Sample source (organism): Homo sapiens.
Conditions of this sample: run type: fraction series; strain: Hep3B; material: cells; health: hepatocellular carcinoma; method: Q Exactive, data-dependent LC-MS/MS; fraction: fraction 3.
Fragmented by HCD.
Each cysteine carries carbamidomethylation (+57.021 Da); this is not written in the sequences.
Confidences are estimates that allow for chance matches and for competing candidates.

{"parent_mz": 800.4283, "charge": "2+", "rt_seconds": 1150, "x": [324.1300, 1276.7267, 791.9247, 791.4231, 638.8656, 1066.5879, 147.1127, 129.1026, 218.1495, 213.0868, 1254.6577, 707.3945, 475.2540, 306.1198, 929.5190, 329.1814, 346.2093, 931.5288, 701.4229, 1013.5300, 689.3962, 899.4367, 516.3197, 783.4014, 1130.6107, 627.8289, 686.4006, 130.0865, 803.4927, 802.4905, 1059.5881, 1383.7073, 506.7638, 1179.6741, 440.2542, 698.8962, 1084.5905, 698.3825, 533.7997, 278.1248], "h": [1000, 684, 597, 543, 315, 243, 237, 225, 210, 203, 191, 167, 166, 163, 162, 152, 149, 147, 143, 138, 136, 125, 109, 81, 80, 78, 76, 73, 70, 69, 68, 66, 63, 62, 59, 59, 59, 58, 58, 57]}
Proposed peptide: EGHPLHEVLLEQAK
ID confidence: very high
Modified residues: none; Elemental formula: C71H114N20O22; Theoretical neutral mass: 1598.8417 Da; Precursor mass error: +0.2 ppm; Bonds covered: 10 of 13; From protein: Complex I intermediate-associated protein 30, mitochondrial (NDUFAF1, Q9Y375); Residues: 109-122; Order not fixed by the main ion series: E1-G2, H6-V8
Annotation:
y_1-H2O	129.1026
y_1-NH3	130.0865
y_1	147.1127
y_2	218.1495
b_3-H2O	306.1198
b_3	324.1300
y_3-NH3	329.1814
y_3	346.2093
y_4	475.2540
b_9(2+)	506.7638
y_9(2+)	533.7997
b_11(2+)	627.8289
y_11(2+)	638.8656
internal PLHEVL	689.3962
y_12-H2O(2+)	698.3825
y_6	701.4229
y_12(2+)	707.3945
prec-H2O(2+)	791.4231
prec-H2O(2+) iso1	791.9247
b_8	899.4367
y_9	1066.5879
y_10	1179.6741
b_11	1254.6577
y_11	1276.7267